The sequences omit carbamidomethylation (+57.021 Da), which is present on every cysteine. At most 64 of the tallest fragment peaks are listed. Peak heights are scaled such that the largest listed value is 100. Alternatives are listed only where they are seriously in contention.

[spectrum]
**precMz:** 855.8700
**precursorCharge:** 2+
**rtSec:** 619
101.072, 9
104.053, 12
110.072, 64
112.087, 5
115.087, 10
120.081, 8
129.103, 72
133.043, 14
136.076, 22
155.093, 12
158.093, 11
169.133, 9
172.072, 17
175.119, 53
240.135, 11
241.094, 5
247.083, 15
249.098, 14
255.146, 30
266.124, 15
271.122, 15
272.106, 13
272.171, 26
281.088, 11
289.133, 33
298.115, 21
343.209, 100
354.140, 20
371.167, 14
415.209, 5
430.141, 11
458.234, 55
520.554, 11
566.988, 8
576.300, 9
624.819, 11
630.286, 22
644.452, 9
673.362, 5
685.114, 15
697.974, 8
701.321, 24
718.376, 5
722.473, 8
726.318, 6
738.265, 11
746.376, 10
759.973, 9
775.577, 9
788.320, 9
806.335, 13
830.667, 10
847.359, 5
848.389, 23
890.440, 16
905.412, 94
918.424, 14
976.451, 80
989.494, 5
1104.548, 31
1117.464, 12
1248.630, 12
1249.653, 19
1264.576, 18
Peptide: NGSGMCKAGFAGDDAPR, 99%
PTMs: only the fixed ones
Elemental formula: C68H107N23O25S2
Theoretical neutral mass: 1709.7250 Da
Precursor mass error: +0.3 ppm
Intensity explained: 57%
Cleavages seen: 12 of 16
Measured neutral mass: 1709.725 Da
Order not shown by the fragments: N1-G2, S3-M5, G12-D13
Fragment annotation:
175.119 y(1)
272.171 y(2)
343.209 y(3)
458.234 y(4)
630.286 y(6)
701.321 y(7)
848.389 y(8)
905.412 y(9)
976.451 y(10)
1104.548 y(11)
1264.576 y(12)
172.072 b(2)
806.335 b(8)
158.093 y(1)-17
255.146 y(2)-17
241.094 b(3)-18
298.115 b(4)-18
430.141 b(5)-17
788.320 b(8)-18
847.359 p-17^2+
289.133 internal CK
104.053 imm. M
112.087 imm. R-17
120.081 imm. F
133.043 imm. C(cam)

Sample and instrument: Sampled organism(s): Homo sapiens. The study maps proteome changes in primary human peripheral blood mononuclear cells after inflammatory stimulation and after treatment of activated cells with the glucocorticoid dexamethasone. This dataset holds the nuclear protein fraction of stimulated, dexamethasone-treated cells from three donors, each split into four fractions and measured twice. Sample conditions: material: peripheral blood mononuclear cells; treatment: inflammatory stimulation plus dexamethasone; extract: nuclear proteins; method: Q Exactive LC-MS/MS. MS2 fragmentation method: HCD.